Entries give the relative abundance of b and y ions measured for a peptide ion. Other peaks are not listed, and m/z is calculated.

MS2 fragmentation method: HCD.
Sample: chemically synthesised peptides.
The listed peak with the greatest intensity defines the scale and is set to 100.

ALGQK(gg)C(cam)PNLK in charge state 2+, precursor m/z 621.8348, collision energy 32
147.113 = 42 y1
185.128 = 50 b2
242.150 = 10 b3
260.197 = 19 y2
374.240 = 6 y3
437.234 = 16 y6^2
471.293 = 98 y4
501.263 = 21 y7^2
529.774 = 58 y8^2
586.316 = 24 y9^2
612.346 = 11 b5
631.323 = 92 y5
772.377 = 11 b6
873.461 = 91 y6
1001.520 = 13 y7
1058.541 = 100 y8

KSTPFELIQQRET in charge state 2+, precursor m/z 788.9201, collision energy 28
216.134 = 19 b2
317.182 = 50 b3
405.209 = 12 y3
533.268 = 19 y4
630.833 = 44 y10^2
661.326 = 50 y5
664.870 = 12 b11^2
681.357 = 31 y11^2
690.346 = 12 b6
729.391 = 25 b12^2
774.410 = 44 y6
803.430 = 12 b7
887.495 = 38 y7
916.514 = 12 b8
1016.537 = 19 y8
1163.605 = 12 y9
1260.658 = 100 y10
1361.706 = 12 y11
1448.738 = 12 y12

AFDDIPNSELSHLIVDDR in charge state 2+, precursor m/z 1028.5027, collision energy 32
175.119 = 14 y1
219.113 = 24 b2
290.146 = 36 y2
334.140 = 13 b3
405.173 = 8 y3
449.167 = 57 b4
504.241 = 13 y4
562.251 = 6 b5
617.325 = 14 y5
699.355 = 2 y12^2
730.409 = 12 y6
747.881 = 94 y13^2
804.423 = 13 y14^2
867.468 = 12 y7
954.500 = 22 y8
1067.584 = 17 y9
1196.627 = 8 y10
1283.659 = 11 y11
1326.596 = 2 b12
1397.702 = 8 y12
1439.680 = 2 b13
1494.755 = 100 y13

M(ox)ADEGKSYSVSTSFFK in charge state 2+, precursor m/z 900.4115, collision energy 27
147.113 = 24 y1
219.080 = 41 b2
294.181 = 56 y2
334.107 = 36 b3
441.250 = 24 y3
463.149 = 36 b4
520.171 = 15 b5
528.282 = 27 y4
586.250 = 5 b11^2
629.329 = 18 y5
636.774 = 2 b12^2
640.830 = 5 y11^2
648.266 = 22 b6
669.340 = 17 y12^2
680.290 = 4 b13^2
716.361 = 59 y6
733.862 = 41 y13^2
735.298 = 15 b7
791.375 = 43 y14^2
815.430 = 19 y7
826.894 = 14 y15^2
898.361 = 15 b8
902.462 = 49 y8
985.393 = 6 b9
1065.525 = 38 y9
1084.462 = 18 b10
1152.557 = 100 y10
1171.494 = 4 b11
1272.541 = 3 b12
1280.652 = 16 y11
1337.674 = 54 y12
1359.573 = 6 b13
1466.716 = 16 y13
1506.642 = 11 b14
1581.743 = 13 y14
1652.780 = 2 y15
1653.710 = 8 b15

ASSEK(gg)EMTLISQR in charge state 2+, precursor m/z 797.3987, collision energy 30
159.076 = 3 b2
175.119 = 17 y1
303.178 = 7 y2
390.210 = 92 y3
503.294 = 43 y4
610.327 = 23 y9^2
616.378 = 32 y5
617.289 = 12 b5
674.848 = 5 y10^2
717.425 = 61 y6
746.332 = 12 b6
761.880 = 7 y12^2
848.466 = 81 y7
877.372 = 5 b7
977.508 = 100 y8
1091.504 = 9 b9
1204.588 = 9 b10
1219.646 = 30 y9
1435.721 = 4 y11

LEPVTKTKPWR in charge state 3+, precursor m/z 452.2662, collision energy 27
175.119 = 2 y1
243.134 = 15 b2
458.251 = 4 y3
458.772 = 10 y7^2
508.306 = 5 y8^2
556.832 = 100 y9^2
586.346 = 2 y4
621.354 = 3 y10^2
687.394 = 5 y5
815.489 = 2 y6
916.536 = 4 y7

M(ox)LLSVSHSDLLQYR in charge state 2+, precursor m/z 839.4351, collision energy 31
175.119 = 15 y1
261.127 = 28 b2
374.211 = 25 b3
436.221 = 3 b8^2
461.243 = 2 b4
466.241 = 4 y3
516.267 = 7 y8^2
559.783 = 7 y9^2
579.325 = 3 y4
609.317 = 4 y10^2
647.343 = 3 b6
652.833 = 11 y11^2
692.409 = 14 y5
709.375 = 19 y12^2
765.917 = 3 y13^2
807.436 = 100 y6
894.468 = 21 y7
986.461 = 3 b9
1031.527 = 21 y8
1118.559 = 52 y9
1217.627 = 15 y10
1304.659 = 30 y11
1417.743 = 9 y12

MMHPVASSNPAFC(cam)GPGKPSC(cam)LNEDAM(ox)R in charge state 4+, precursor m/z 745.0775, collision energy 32
175.119 = 21 y1
393.191 = 20 y3
400.147 = 31 b3
478.210 = 16 b9^2
497.200 = 2 b4
497.562 = 4 y13^3
508.218 = 12 y4
526.736 = 16 b10^2
562.255 = 13 b11^2
569.913 = 3 y15^3
596.268 = 12 b5
604.755 = 9 y10^2
635.789 = 3 b12^2
637.261 = 11 y5
667.305 = 15 b6
668.803 = 7 y11^2
674.966 = 12 y18^3
697.314 = 8 y12^2
745.840 = 100 y13^2
751.304 = 16 y6
754.337 = 10 b7
774.351 = 51 y14^2
821.352 = 3 b16^2
841.370 = 12 b8
854.366 = 47 y15^2
864.388 = 6 y7
927.900 = 44 y16^2
955.412 = 94 b9
963.419 = 10 y17^2
1011.945 = 9 y18^2
1024.419 = 3 y8
1068.967 = 11 y19^2
1123.502 = 16 b11
1191.517 = 4 y22^2
1208.503 = 59 y10
1270.571 = 6 b12

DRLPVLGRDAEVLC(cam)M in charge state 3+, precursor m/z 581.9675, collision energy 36
150.058 = 35 y1
272.135 = 4 b2
310.089 = 53 y2
385.219 = 3 b3
423.173 = 3 y3
454.277 = 2 b8^2
511.791 = 12 b9^2
547.309 = 3 b10^2
581.341 = 3 b5
611.831 = 89 b11^2
661.365 = 100 b12^2
717.907 = 98 b13^2
797.922 = 18 b14^2

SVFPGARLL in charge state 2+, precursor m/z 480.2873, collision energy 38
132.102 = 9 y1
187.108 = 25 b2
245.186 = 2 y2
313.703 = 44 y6^2
401.287 = 1 y3
472.324 = 5 y4
529.346 = 51 y5
626.398 = 100 y6
773.467 = 21 y7